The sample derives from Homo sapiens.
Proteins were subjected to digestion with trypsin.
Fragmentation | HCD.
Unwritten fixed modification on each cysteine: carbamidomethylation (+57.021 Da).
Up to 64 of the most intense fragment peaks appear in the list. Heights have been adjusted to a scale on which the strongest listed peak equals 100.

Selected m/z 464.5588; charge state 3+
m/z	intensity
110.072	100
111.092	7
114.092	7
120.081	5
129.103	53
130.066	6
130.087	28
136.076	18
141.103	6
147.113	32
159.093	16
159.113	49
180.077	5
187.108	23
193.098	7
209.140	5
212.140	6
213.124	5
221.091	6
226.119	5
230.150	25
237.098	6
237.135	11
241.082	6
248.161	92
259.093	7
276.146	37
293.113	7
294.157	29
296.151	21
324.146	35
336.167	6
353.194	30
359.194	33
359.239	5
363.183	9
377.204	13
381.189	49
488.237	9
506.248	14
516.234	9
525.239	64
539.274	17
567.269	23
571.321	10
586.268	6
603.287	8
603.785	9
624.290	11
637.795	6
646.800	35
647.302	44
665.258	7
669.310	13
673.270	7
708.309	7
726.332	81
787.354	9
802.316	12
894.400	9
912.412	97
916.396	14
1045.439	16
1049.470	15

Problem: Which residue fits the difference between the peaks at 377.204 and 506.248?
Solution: The two peaks differ by 129.044; this matches glutamate (E), residue mass 129.043.

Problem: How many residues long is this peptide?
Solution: 12 residues in total.

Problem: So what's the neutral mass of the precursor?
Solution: 1390.655 Da, the result of (m/z minus 1.00728) times 3.

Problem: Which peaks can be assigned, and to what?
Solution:
147.113  y1 +K
248.161  y2 +T
377.204  y3 +E
506.248  y4 +E
669.310  y5 +Y
726.332  y6 +G
912.412  y7 +W
1049.470  y8 +H
525.239  y8++
603.287  y10++ +GV
646.800  y11++ +S
187.108  b2 +VS
129.103  y1-H2O
130.087  y1-NH3
230.150  y2-H2O
359.194  y3-H2O
488.237  y4-H2O
894.400  y7-H2O
516.234  y8-H2O++
637.795  y11-H2O++
226.119  b3-H2O
159.113  a2
193.098  int GY-CO
209.140  int VH-CO
221.091  int GY
237.135  int VH
241.082  int EE-H2O
259.093  int EE
293.113  int YE
294.157  int GVH
296.151  int HW-CO
324.146  int HW
381.189  int SGVH
110.072  imm. H
136.076  imm. Y
159.093  imm. W
603.785  y10++ isotope
647.302  y11++ isotope

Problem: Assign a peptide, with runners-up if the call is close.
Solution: VSGVHWGYEETK
Confidence: 0.99

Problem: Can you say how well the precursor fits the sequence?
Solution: Taking 464.5579 as the calculated m/z, the error equals +2.0 ppm.

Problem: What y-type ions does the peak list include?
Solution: y1, y2, y3, y4, y5, y6, y7, y8, y10 and y11.

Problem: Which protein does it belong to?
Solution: Zinc finger and SCAN domain-containing protein 20 (ZSCAN20, P17040), residues 321 to 332.

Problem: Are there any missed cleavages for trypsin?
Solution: Missed sites: 0.